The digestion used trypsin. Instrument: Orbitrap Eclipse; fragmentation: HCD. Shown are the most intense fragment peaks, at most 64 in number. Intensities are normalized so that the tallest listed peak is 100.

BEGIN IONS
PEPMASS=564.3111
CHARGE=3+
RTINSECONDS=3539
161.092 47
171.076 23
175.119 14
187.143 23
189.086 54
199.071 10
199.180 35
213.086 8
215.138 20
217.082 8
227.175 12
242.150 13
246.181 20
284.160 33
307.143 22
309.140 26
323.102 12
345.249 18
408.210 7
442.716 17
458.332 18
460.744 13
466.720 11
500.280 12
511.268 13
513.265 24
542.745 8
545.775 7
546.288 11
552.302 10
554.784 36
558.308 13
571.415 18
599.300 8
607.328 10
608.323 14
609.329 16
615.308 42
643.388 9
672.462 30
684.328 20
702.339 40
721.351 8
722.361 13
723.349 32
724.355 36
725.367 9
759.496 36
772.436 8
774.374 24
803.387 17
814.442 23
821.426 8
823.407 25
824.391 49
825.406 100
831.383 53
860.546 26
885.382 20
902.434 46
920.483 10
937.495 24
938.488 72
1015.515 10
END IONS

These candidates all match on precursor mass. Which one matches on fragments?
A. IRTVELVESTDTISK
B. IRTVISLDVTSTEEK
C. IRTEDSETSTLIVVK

C
Matched b and y ions: 0 for A, 0 for B and 12 for C.

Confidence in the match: confident
Interpreted peaks:
246.181 y(2)
345.249 y(3)
458.332 y(4)
466.720 b(8)++
500.280 b(4)
558.308 parent-H2O+++
571.415 y(5)
615.308 b(5)
672.462 y(6)
684.328 b(6)-H2O
702.339 b(6)
759.496 y(7)
803.387 a(7)
831.383 b(7)
860.546 y(8)